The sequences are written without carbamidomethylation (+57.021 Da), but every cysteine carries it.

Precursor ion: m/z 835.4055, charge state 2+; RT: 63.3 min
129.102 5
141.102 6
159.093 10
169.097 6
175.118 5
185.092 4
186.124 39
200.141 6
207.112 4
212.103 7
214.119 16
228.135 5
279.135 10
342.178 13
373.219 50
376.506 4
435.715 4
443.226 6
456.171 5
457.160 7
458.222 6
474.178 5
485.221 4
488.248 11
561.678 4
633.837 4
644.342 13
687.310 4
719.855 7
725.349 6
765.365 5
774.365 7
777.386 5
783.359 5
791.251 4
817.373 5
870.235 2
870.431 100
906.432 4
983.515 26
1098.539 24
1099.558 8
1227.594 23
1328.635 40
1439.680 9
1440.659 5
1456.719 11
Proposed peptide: NVQTEDLPEGVDPTR
Match confidence: very high, 99%
Other possibilities: none close
Molecular formula: C69H112N20O28 | Precursor error: +0.6 ppm | Bond coverage: 10 of 14 | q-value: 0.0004 | Protein: Villin-1 (vil1, F1QVU3) | Protein positions: 781-795 | Measured neutral mass: 1668.796 Da | Cleavage: one end was not made by the enzyme | Residues whose order the peaks leave open: N1-V2, P8-E9, G10-V11, P13-T14
Peak labels: 175.12 -> y1; 186.12 -> a2; 200.14 -> internal VQ-CO; 214.12 -> b2; 228.14 -> internal VQ; 342.18 -> b3; 373.22 -> y3; 435.72 -> y8²⁺; 443.23 -> b4; 458.22 -> internal VQTE; 488.25 -> y4; 644.34 -> y6; 719.86 -> y13-H2O²⁺; 783.36 -> b7-NH3; 870.43 -> y8; 983.52 -> y9; 1098.54 -> y10; 1227.59 -> y11; 1328.64 -> y12; 1439.68 -> y13-NH3

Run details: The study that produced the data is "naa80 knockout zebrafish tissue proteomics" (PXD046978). Sample species: Danio rerio. Zebrafish carrying CRISPR knockout alleles of naa80, the actin N-terminal acetyltransferase, were used to test whether Naa80 acetylates actins in vivo. Skeletal muscle, heart and gut from wild-type, heterozygous and homozygous (two allele) adult fish were analysed by shotgun proteomics to read actin N-terminal acetylation status. Proteins were cut into peptides with trypsin. Spectra from Orbitrap Exploris 480, fragmentation method HCD.